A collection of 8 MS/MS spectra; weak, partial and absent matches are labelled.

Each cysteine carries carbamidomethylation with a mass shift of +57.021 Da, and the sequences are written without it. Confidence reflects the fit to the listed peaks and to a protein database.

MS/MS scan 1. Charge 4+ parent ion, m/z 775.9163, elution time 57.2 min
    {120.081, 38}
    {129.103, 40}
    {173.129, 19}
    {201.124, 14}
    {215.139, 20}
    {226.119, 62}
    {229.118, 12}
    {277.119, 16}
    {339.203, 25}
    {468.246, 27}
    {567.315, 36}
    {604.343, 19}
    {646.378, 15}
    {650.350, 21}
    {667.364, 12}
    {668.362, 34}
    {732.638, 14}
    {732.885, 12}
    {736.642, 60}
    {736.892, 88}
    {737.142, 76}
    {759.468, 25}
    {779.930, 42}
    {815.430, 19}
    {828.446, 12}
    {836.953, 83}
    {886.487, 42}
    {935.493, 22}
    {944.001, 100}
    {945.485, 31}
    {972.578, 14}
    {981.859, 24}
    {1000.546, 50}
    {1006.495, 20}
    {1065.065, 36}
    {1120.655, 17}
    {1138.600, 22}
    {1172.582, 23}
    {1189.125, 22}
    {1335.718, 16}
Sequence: GVPQIEVTFEIDVNGILRVTAEDKGTGNK as its M+1 isotope
Confidence: 0.90
Modified residues: none
Matched intensity: 81%
Cleavages seen: 10 of 28
Taxon: Homo sapiens
Annotated peaks:
m/z 604.343: y(6)
m/z 779.930: y(15)²⁺
m/z 836.953: y(16)²⁺ +N
m/z 886.487: y(17)²⁺ +V
m/z 944.001: y(18)²⁺ +D
m/z 1000.546: y(19)²⁺ +I
m/z 667.364: y(19)³⁺
m/z 1065.065: y(20)²⁺ +E
m/z 1138.600: y(21)²⁺ +F
m/z 1189.125: y(22)²⁺ +T
m/z 981.859: y(27)³⁺
m/z 736.642: y(27)⁴⁺
m/z 828.446: y(16)-NH3²⁺
m/z 935.493: y(18)-NH3²⁺
m/z 129.103: a(2)
m/z 173.129: internal VT-CO
m/z 201.124: internal VT
m/z 226.119: internal PQ
m/z 229.118: internal EV
m/z 277.119: internal FE
m/z 339.203: internal PQI
m/z 468.246: internal PQIE
m/z 567.315: internal PQIEV
m/z 668.362: internal PQIEVT
m/z 120.081: F immonium
m/z 736.892: y(27)⁴⁺ iso1
m/z 737.142: y(27)⁴⁺ iso2

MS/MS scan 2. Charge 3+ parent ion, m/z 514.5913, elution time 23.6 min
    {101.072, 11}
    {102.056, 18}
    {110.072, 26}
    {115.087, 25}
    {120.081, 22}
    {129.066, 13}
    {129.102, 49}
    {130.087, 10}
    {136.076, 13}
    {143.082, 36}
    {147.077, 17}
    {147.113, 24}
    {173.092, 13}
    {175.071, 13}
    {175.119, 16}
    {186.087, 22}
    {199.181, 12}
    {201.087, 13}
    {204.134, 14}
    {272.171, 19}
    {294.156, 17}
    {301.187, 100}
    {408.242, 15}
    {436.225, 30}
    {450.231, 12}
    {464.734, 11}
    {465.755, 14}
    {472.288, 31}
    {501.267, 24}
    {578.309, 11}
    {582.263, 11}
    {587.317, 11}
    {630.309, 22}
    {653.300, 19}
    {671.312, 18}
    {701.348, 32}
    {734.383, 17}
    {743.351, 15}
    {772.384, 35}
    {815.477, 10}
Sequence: AAAGGQGSAVAAEAEPGK
Confidence: 0.99
Modified residues: none
Matched intensity: 61%
Cleavages seen: 9 of 17
Taxon: Homo sapiens
Annotated peaks:
m/z 147.113: y(1) +K
m/z 204.134: y(2) +G
m/z 301.187: y(3) +P
m/z 501.267: y(5) +AE
m/z 630.309: y(6) +E
m/z 701.348: y(7) +A
m/z 772.384: y(8) +A
m/z 143.082: b(2) +AA
m/z 671.312: b(9)
m/z 129.102: y(1)-H2O
m/z 130.087: y(1)-NH3
m/z 582.263: b(8)-H2O
m/z 653.300: b(9)-H2O
m/z 115.087: a(2)
m/z 129.066: internal AG
m/z 173.092: internal AE-CO
m/z 186.087: internal GQ
m/z 201.087: internal AE
m/z 101.072: Q immonium
m/z 102.056: E immonium

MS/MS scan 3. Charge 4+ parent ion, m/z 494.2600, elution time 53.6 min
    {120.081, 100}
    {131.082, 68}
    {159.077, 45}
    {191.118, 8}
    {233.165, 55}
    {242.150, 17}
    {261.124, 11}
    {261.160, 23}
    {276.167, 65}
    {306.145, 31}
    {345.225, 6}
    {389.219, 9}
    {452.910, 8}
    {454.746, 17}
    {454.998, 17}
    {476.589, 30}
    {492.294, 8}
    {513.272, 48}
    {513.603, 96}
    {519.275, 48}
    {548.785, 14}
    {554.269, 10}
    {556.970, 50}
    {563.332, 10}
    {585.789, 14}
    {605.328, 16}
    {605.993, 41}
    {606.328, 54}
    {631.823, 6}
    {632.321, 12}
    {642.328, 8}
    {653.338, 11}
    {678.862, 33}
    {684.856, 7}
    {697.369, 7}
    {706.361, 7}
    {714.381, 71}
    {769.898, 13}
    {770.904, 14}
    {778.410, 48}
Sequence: SAFLQAFLGRGLGHQDTR
Confidence: 0.90
Modified residues: none
Matched intensity: 76%
Cleavages seen: 8 of 17
Taxon: Homo sapiens
Annotated peaks:
m/z 276.167: y(2) +TR
m/z 548.785: y(10)²⁺
m/z 605.328: y(11)²⁺ +L
m/z 678.862: y(12)²⁺ +F
m/z 452.910: y(12)³⁺
m/z 714.381: y(13)²⁺ +A
m/z 476.589: y(13)³⁺
m/z 778.410: y(14)²⁺ +Q
m/z 519.275: y(14)³⁺
m/z 556.970: y(15)³⁺ +L
m/z 605.993: y(16)³⁺ +F
m/z 454.746: y(16)⁴⁺
m/z 159.077: b(2) +SA
m/z 306.145: b(3) +F
m/z 769.898: y(14)-NH3²⁺
m/z 131.082: a(2)
m/z 233.165: internal FL-CO
m/z 242.150: internal LQ
m/z 261.160: internal FL
m/z 389.219: internal FLQ
m/z 120.081: F immonium
m/z 454.998: y(16)⁴⁺ iso1
m/z 606.328: y(16)³⁺ iso1

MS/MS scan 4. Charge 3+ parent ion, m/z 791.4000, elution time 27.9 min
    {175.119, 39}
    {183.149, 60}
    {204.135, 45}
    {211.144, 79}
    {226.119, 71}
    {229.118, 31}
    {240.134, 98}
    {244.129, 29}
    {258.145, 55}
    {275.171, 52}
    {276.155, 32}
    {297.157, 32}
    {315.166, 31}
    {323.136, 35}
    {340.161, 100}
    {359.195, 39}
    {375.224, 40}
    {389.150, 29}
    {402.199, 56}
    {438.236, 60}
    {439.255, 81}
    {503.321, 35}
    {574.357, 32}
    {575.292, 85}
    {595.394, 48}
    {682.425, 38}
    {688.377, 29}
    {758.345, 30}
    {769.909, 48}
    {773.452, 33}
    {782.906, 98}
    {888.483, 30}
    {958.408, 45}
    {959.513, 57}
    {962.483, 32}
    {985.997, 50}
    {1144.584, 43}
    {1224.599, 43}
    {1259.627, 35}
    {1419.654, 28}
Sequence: (+43.01)-EKTPLIDLCDGQADQAAKVEK
Confidence: 0.98
Modified residues: carbamylation on the N-terminus
Matched intensity: 33%
Cleavages seen: 11 of 20
Taxon: Homo sapiens
Annotated peaks:
m/z 276.155: y(2) +EK
m/z 375.224: y(3) +V
m/z 503.321: y(4) +K
m/z 574.357: y(5) +A
m/z 773.452: y(7) +QA
m/z 888.483: y(8) +D
m/z 959.513: y(9) +A
m/z 1144.584: y(11) +GQ
m/z 1259.627: y(12) +D
m/z 1419.654: y(13) +C
m/z 985.997: y(18)²⁺
m/z 402.199: b(3) +(+43.01)-EKT
m/z 258.145: y(2)-H2O
m/z 389.150: internal DLC
m/z 439.255: internal PLID

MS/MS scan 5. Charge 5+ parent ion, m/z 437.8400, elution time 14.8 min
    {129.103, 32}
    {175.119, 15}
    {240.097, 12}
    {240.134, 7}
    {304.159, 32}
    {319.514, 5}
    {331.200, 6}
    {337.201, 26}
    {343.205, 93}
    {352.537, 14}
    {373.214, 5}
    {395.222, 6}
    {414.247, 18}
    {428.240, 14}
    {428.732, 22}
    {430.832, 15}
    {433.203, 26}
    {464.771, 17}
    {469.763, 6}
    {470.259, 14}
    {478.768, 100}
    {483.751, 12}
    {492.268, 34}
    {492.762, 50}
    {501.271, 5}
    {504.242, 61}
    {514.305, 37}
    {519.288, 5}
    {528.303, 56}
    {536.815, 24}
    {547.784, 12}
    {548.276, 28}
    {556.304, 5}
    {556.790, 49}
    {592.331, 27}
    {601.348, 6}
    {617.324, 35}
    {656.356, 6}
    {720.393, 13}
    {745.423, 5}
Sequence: KRRKEEEVQQQKLAEER as its M+1 isotope
Confidence: 0.75
Other contenders: KRRKEEEVQQQ(+0.98)KLAEER (0.10)
The extra dalton could be deamidation or an isotope peak.
Taxon: Homo sapiens
Annotated peaks for the leading candidate:
m/z 175.119: y(1) +R
m/z 304.159: y(2) +E
m/z 433.203: y(3) +E
m/z 504.242: y(4) +A
m/z 617.324: y(5) +L
m/z 745.423: y(6) +K
m/z 373.214: y(6)²⁺
m/z 501.271: y(8)²⁺ +QQ
m/z 414.247: b(6)²⁺
m/z 478.768: b(7)²⁺ +E
m/z 319.514: b(7)³⁺
m/z 528.303: b(8)²⁺ +V
m/z 352.537: b(8)³⁺
m/z 592.331: b(9)²⁺ +Q
m/z 395.222: b(9)³⁺
m/z 656.356: b(10)²⁺ +Q
m/z 720.393: b(11)²⁺ +Q
m/z 428.240: y(7)-H2O²⁺
m/z 428.732: y(7)-NH3²⁺
m/z 492.268: y(8)-H2O²⁺
m/z 492.762: y(8)-NH3²⁺
m/z 556.304: y(9)-H2O²⁺
m/z 556.790: y(9)-NH3²⁺
m/z 469.763: b(7)-H2O²⁺
m/z 470.259: b(7)-NH3²⁺
m/z 519.288: b(8)-H2O²⁺

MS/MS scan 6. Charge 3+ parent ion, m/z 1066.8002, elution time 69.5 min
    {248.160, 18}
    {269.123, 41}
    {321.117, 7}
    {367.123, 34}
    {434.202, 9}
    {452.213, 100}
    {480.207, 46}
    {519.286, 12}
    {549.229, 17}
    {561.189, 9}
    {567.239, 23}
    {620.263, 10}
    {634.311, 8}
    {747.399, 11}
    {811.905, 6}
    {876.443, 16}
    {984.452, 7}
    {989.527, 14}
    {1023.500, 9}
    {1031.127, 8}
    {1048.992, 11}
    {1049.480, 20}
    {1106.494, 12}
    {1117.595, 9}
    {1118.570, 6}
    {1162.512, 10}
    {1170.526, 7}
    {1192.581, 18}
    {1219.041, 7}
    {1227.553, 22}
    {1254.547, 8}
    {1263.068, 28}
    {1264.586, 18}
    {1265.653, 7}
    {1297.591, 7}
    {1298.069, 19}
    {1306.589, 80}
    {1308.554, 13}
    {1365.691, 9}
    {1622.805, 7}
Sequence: (+42.01)-QGMDLSANQDEETDQETFQLEIDRDTK
Confidence: 0.99
Modified residues: acetylation on the N-terminus
Matched intensity: 44%
Cleavages seen: 16 of 26
Taxon: Homo sapiens
Annotated peaks:
m/z 248.160: y(2) +TK
m/z 519.286: y(4) +RD
m/z 634.311: y(5) +D
m/z 747.399: y(6) +I
m/z 876.443: y(7) +E
m/z 989.527: y(8) +L
m/z 1117.595: y(9) +Q
m/z 1365.691: y(11) +TF
m/z 1622.805: y(13) +QE
m/z 811.905: y(13)²⁺
m/z 984.452: y(16)²⁺ +ETD
m/z 1048.992: y(17)²⁺ +E
m/z 1106.494: y(18)²⁺ +D
m/z 1170.526: y(19)²⁺ +Q
m/z 1227.553: y(20)²⁺ +N
m/z 1263.068: y(21)²⁺ +A
m/z 1306.589: y(22)²⁺ +S
m/z 1219.041: y(20)-NH3²⁺
m/z 1254.547: y(21)-NH3²⁺
m/z 1297.591: y(22)-H2O²⁺
m/z 1298.069: y(22)-NH3²⁺

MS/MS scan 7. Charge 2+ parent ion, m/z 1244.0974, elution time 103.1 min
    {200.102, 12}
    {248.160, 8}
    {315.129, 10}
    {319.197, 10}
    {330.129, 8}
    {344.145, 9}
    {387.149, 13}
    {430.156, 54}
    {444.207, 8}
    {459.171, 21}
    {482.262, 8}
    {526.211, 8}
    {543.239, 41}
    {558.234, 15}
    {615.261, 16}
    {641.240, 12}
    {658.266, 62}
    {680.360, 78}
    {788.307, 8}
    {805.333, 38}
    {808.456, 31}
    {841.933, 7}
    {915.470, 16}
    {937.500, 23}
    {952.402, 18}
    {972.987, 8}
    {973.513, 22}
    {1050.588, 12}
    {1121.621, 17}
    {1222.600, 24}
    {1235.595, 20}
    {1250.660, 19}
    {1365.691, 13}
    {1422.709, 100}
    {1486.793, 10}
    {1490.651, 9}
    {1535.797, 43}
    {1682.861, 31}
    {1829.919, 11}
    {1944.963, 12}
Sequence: (+43.01)-GVDDLDFFIGDEAIEKPTYATK
Confidence: 0.99
Modified residues: carbamylation on the N-terminus
Matched intensity: 84%
Cleavages seen: 18 of 21
Taxon: Homo sapiens
Annotated peaks:
m/z 248.160: y(2) +TK
m/z 319.197: y(3) +A
m/z 482.262: y(4) +Y
m/z 680.360: y(6) +PT
m/z 808.456: y(7) +K
m/z 937.500: y(8) +E
m/z 1050.588: y(9) +I
m/z 1121.621: y(10) +A
m/z 1250.660: y(11) +E
m/z 1365.691: y(12) +D
m/z 1422.709: y(13) +G
m/z 1535.797: y(14) +I
m/z 1682.861: y(15) +F
m/z 841.933: y(15)²⁺
m/z 1829.919: y(16) +F
m/z 915.470: y(16)²⁺
m/z 1944.963: y(17) +D
m/z 972.987: y(17)²⁺
m/z 200.102: b(2) +(+43.01)-GV
m/z 315.129: b(3) +D
m/z 430.156: b(4) +D
m/z 543.239: b(5) +L
m/z 658.266: b(6) +D
m/z 805.333: b(7) +F
m/z 952.402: b(8) +F
m/z 1235.595: parent-NH3²⁺
m/z 330.129: internal VDD
m/z 344.145: internal DDL
m/z 459.171: internal DDLD

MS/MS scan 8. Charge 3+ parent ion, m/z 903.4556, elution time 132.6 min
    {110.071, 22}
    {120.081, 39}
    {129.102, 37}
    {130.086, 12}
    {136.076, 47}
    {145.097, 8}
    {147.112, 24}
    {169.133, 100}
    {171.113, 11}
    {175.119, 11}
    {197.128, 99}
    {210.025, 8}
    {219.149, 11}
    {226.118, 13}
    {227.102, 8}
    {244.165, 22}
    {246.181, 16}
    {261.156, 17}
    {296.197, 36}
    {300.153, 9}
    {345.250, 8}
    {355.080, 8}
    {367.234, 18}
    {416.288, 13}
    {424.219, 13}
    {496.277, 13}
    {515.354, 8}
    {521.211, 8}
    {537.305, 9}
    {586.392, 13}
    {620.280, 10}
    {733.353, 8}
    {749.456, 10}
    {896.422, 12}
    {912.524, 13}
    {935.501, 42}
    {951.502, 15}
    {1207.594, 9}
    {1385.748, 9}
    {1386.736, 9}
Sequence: PVVAEFYGSKEDPQTFYYAVAVVK as its M+1 isotope
Confidence: 0.50
Other contenders: PVVAEFYGSKEDPQ(+0.98)TFYYAVAVVK (0.40)
The extra dalton could be deamidation or an isotope peak.
Taxon: Homo sapiens
Annotated peaks for the leading candidate:
m/z 147.112: y(1) +K
m/z 246.181: y(2) +V
m/z 345.250: y(3) +V
m/z 416.288: y(4) +A
m/z 515.354: y(5) +V
m/z 586.392: y(6) +A
m/z 749.456: y(7) +Y
m/z 912.524: y(8) +Y
m/z 1385.748: y(12)
m/z 197.128: b(2) +PV
m/z 296.197: b(3) +V
m/z 367.234: b(4) +A
m/z 496.277: b(5) +E
m/z 1207.594: b(11)
m/z 129.102: y(1)-H2O
m/z 130.086: y(1)-NH3
m/z 169.133: a(2)
m/z 171.113: internal VA
m/z 226.118: internal PQ
m/z 300.153: internal VAE
m/z 120.081: F immonium
m/z 136.076: Y immonium

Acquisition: The analysed material came from Homo sapiens. Digestion was done with trypsin. Fragmentation by HCD.